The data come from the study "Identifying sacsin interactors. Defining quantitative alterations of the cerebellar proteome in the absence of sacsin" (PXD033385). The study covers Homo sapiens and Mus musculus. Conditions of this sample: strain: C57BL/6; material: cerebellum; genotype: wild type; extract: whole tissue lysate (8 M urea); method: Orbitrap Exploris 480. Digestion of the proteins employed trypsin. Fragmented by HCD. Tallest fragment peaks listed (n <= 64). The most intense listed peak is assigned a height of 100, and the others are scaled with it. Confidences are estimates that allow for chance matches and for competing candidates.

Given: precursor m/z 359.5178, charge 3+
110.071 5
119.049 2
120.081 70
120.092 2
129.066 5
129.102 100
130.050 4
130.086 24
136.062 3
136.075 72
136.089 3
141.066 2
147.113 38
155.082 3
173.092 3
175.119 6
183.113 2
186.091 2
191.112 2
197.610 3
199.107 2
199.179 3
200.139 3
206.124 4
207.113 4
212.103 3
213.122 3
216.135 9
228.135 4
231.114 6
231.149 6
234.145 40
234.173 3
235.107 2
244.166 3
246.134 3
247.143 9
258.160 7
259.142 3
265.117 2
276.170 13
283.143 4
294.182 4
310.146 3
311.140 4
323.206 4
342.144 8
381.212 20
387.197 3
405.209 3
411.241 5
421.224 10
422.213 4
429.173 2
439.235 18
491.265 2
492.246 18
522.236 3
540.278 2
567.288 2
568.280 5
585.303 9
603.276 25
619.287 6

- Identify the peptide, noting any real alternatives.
  1. KFYEQFSK (prob. 0.99)

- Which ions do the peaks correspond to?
  120.081 = Imm-F, 129.102 = y1-H2O, 130.086 = y1-NH3, 136.075 = Imm-Y, 147.113 = y1, 191.112 = y3^2, 207.113 = internal FS-CO, 216.135 = y2-H2O, 234.145 = y2, 235.107 = internal FS, 246.134 = y4-H2O^2, 258.160 = b2-H2O, 259.142 = b2-NH3, 276.170 = b2, 283.143 = internal FY-CO, 311.140 = internal FY, 381.212 = y3, 411.241 = a3, 421.224 = b3-H2O, 422.213 = b6^2, 439.235 = b3, 491.265 = y4-H2O, 492.246 = y4-NH3, 540.278 = a4, 568.280 = b4